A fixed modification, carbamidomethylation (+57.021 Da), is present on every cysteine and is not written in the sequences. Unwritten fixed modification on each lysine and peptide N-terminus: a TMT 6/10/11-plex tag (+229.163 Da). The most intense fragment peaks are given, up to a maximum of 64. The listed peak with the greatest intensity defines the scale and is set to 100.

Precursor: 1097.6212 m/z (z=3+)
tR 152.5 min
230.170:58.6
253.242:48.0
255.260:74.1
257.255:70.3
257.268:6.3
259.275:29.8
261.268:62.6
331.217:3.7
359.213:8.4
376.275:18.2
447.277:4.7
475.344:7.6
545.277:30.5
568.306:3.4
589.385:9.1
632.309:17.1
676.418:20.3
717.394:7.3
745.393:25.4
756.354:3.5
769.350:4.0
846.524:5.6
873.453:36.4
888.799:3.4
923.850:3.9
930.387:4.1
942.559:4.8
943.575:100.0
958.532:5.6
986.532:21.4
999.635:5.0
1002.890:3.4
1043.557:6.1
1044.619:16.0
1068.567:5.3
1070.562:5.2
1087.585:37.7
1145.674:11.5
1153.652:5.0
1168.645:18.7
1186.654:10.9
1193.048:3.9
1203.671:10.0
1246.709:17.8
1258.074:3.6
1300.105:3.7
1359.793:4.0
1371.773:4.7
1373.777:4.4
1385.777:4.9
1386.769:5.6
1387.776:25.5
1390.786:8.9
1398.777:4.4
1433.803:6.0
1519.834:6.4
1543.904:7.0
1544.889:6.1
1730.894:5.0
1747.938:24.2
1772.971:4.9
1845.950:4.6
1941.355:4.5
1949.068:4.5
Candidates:
- EADSLQLTVKPMSSVTTTPGLSNVK [firm]
PTMs: only the fixed ones
Formula: C135[13C]12H251N32[15N]3O46S
Theoretical neutral mass: 3289.8412 Da
Precursor mass error: +0.2 ppm
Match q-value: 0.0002
From protein: Uncharacterized protein (MGAL_10B030373, A0A8B6DR16)
Organism: Mytilus galloprovincialis
Identified fragments: y1 = 376.275, y2 = 475.344, y3 = 589.385, y4 = 676.418, y6 = 846.524, y7 = 943.575, y8 = 1044.619, y9 = 1145.674, y10 = 1246.709, y13 = 1519.834, y15 = 1747.938, y22 2+ = 1373.777, b1 = 359.213, b3 = 545.277, b4 = 632.309, b5 = 745.393, b6 = 873.453, b7 = 986.532, b8 = 1087.585, b9 = 1186.654, b10 = 1543.904, y15-NH3 = 1730.894, b8-NH3 = 1070.562, b9-H2O = 1168.645, a1 = 331.217, a5 = 717.394, PGLSNV internal = 568.306, intact tag = 230.170

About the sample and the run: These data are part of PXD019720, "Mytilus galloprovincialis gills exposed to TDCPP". Sample organism: Mytilus galloprovincialis. Digestion: trypsin. Mass spectrometer: LTQ Orbitrap Elite.